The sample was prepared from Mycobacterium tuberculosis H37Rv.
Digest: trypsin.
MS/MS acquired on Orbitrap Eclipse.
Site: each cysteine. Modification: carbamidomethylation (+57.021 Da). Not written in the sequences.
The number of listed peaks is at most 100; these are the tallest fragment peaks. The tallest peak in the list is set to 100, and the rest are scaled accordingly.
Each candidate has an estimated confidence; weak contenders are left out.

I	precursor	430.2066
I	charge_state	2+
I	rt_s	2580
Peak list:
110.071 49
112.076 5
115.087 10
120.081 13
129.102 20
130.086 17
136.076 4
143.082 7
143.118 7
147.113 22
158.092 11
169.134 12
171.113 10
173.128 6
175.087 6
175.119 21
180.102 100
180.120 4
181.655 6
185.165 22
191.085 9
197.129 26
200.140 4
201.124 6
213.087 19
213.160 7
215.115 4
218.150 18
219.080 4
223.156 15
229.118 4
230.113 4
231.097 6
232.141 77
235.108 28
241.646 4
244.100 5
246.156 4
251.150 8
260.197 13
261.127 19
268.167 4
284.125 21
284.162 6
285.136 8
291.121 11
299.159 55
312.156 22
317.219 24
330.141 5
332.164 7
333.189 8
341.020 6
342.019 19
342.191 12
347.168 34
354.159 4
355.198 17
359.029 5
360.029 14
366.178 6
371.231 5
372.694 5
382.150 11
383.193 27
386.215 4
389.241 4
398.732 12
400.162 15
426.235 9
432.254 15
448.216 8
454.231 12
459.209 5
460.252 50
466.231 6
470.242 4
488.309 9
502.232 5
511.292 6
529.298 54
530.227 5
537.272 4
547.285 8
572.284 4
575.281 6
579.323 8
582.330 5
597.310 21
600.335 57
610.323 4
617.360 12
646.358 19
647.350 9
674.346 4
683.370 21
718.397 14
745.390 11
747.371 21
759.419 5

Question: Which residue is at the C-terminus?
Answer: Arginine (R)

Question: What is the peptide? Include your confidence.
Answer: DFHIDGR, probability 99%

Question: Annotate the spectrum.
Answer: 110.07: immonium H, 120.08: immonium F, 158.09: y1-NH3+, 175.12: y1+, 215.12: y2-NH3+, 232.14: y2+, 235.11: a2+, 299.16: y5++, 330.14: y3-NH3+, 347.17: y3+, 366.18: int(HID), 372.69: y6++, 382.15: b3-H2O+, 400.16: b3+, 460.25: y4+, 597.31: y5+
Another precursor seems to contribute: LM[Oxidation]APDVAK/2 at m/z 430.73, with 147.11: y1+, 218.15: y2+, 261.13: b2+, 317.22: y3+, 332.16: b3+, 529.30: y5+, 600.34: y6+, 747.37: y7+